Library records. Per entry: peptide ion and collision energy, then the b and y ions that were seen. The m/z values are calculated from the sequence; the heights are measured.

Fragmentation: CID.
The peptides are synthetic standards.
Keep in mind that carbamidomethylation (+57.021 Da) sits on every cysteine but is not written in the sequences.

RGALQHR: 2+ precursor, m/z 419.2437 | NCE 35
175.119 81 y1
214.130 1 b2
263.658 1 b5^2
277.164 3 y4^2
285.167 2 b3
312.178 7 y2
332.188 13 b6^2
341.193 18 y6^2
398.251 9 b4
440.236 4 y3
526.310 39 b5
553.320 4 y4
624.358 8 y5
663.369 100 b6
681.379 36 y6

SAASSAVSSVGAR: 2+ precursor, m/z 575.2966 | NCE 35
175.119 12 y1
230.114 11 b3
246.156 18 y2
303.178 47 y3
317.146 11 b4
338.193 1 y7^2
402.246 36 y4
404.178 13 b5
417.227 7 y9^2
460.743 7 y10^2
475.215 46 b6
489.278 58 y5
496.262 28 y11^2
661.315 29 b8
675.378 100 y7
746.416 42 y8
748.347 31 b9
833.448 27 y9
847.416 17 b10
904.437 22 b11
920.480 27 y10
975.474 9 b12
991.517 10 y11

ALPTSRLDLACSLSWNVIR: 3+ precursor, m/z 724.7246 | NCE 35
251.161 1 y4^2
282.181 2 b3
288.203 16 y2
344.200 1 y5^2
370.227 2 b7^2
383.229 2 b4
387.271 12 y3
427.740 4 b8^2
444.259 7 y7^2
470.261 5 b5
484.282 3 b9^2
487.775 4 y8^2
501.314 29 y4
519.801 6 b10^2
567.790 12 y9^2
599.816 22 b11^2
603.308 11 y10^2
626.362 10 b6
643.332 27 b12^2
659.850 9 y11^2
687.394 69 y5
699.874 28 b13^2
739.446 4 b7
743.390 25 b14^2
773.906 3 y13^2
774.426 78 y6
836.430 16 b15^2
851.956 11 y14^2
854.473 14 b8
887.510 17 y7
893.451 16 b16^2
895.473 6 y15^2
942.985 50 b17^2
945.996 4 y16^2
967.557 7 b9
974.542 19 y8
994.523 100 y17^2
1038.594 15 b10
1134.572 6 y9
1198.625 4 b11
1205.609 2 y10
1285.657 2 b12
1318.694 1 y11
1398.741 1 b13
1485.773 1 b14

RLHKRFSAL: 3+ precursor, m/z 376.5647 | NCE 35
132.102 12 y1
203.139 2 y2
204.129 4 b3^2
268.177 4 b4^2
270.192 4 b2
290.171 1 y3
297.174 1 y5^2
346.227 6 b5^2
361.221 74 y6^2
407.251 7 b3
419.762 2 b6^2
429.751 3 y7^2
437.239 1 y4
463.278 6 b7^2
498.796 100 b8^2
535.346 1 b4
593.341 4 y5
691.447 1 b5
721.436 2 y6
838.516 1 b6
858.494 1 y7

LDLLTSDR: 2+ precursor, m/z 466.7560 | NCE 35
175.119 2 y1
229.118 21 b2
239.616 1 y4^2
290.146 3 y2
296.158 1 y5^2
342.202 33 b3
352.701 7 y6^2
377.178 24 y3
410.214 5 y7^2
455.286 31 b4
478.226 100 y4
556.334 9 b5
591.310 45 y5
643.366 1 b6
704.394 52 y6
758.393 1 b7
819.421 6 y7

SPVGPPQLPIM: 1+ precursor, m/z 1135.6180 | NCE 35
360.195 1 y3
438.235 1 b5
473.279 2 y4
535.287 2 b6
601.338 1 y5
663.346 14 b7
698.391 6 y6
776.430 100 b8
795.443 65 y7
852.465 35 y8
873.483 7 b9
951.533 7 y9
986.567 47 b10
1048.586 3 y10

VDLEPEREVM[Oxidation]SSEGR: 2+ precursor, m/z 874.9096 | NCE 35
328.187 1 b3
361.183 1 y3
391.179 1 y7^2
420.217 1 b7^2
448.215 1 y4
455.700 1 y8^2
457.229 1 b4
533.751 3 y9^2
534.272 1 b9^2
535.247 2 y5
554.282 1 b5
598.272 1 y10^2
646.799 16 y11^2
651.306 1 b11^2
682.282 1 y6
683.325 1 b6
711.320 1 y12^2
759.343 6 b13^2
767.862 100 y13^2
781.351 2 y7
787.854 1 b14^2
825.375 1 y14^2
839.426 2 b7
910.393 1 y8
968.468 1 b8
1066.495 1 y9
1067.537 2 b9
1195.537 1 y10
1214.572 1 b10
1292.590 1 y11
1301.604 1 b11
1388.636 1 b12
1421.633 1 y12
1517.679 4 b13
1574.700 1 b14

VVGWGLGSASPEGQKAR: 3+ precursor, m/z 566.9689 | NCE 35
175.119 1 y1
199.144 7 b2
246.156 1 y2
256.166 1 b3
280.169 1 y5^2
344.690 1 y6^2
374.251 1 y3
393.217 2 y7^2
436.733 2 y8^2
442.245 5 b4
472.251 2 y9^2
499.266 4 b5
502.310 3 y4
515.767 2 y10^2
544.278 11 y11^2
559.331 2 y5
600.820 3 y12^2
612.350 4 b6
629.331 20 y13^2
669.372 1 b7
688.374 1 y6
722.371 7 y14^2
727.375 2 b15^2
750.881 100 y15^2
762.894 1 b16^2
785.426 1 y7
800.416 7 y16^2
827.441 1 b9
872.458 3 y8
914.473 1 b10
943.496 1 y9
1087.549 1 y11
1140.568 1 b12

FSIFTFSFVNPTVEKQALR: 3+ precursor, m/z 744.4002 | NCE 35
235.108 3 b2
244.153 1 y4^2
288.203 1 y2
308.200 1 y5^2
348.192 5 b3
359.240 1 y3
422.256 1 y7^2
472.780 1 y8^2
487.299 4 y4
495.260 6 b4
521.306 12 y9^2
578.328 41 y10^2
596.308 6 b5
615.394 4 y5
627.862 28 y11^2
701.396 41 y12^2
744.436 1 y6
744.912 1 y13^2
818.446 100 y14^2
830.408 3 b7
843.505 4 y7
936.980 4 b16^2
944.552 4 y8
977.477 4 b8
1029.041 2 b18^2
1041.605 10 y9
1042.562 17 y18^2
1076.545 1 b9
1155.648 4 y10
1190.588 1 b10
1254.716 1 y11
1287.641 1 b11
1388.688 1 b12
1616.800 1 b14

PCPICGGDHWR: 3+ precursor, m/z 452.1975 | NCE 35
175.119 2 y1
181.103 1 y2^2
258.091 18 b2
307.146 1 y4^2
335.656 1 y5^2
355.143 1 b3
361.198 4 y2
364.167 1 y6^2
444.182 14 y7^2
468.228 2 b4
497.697 1 b9^2
498.257 4 y3
500.725 2 y8^2
549.251 100 y9^2
590.737 1 b10^2
613.284 2 y4
628.258 1 b5
629.266 9 y10^2
670.306 1 y5
685.280 1 b6
727.327 3 y6
857.328 1 b8
887.358 4 y7
1000.442 1 y8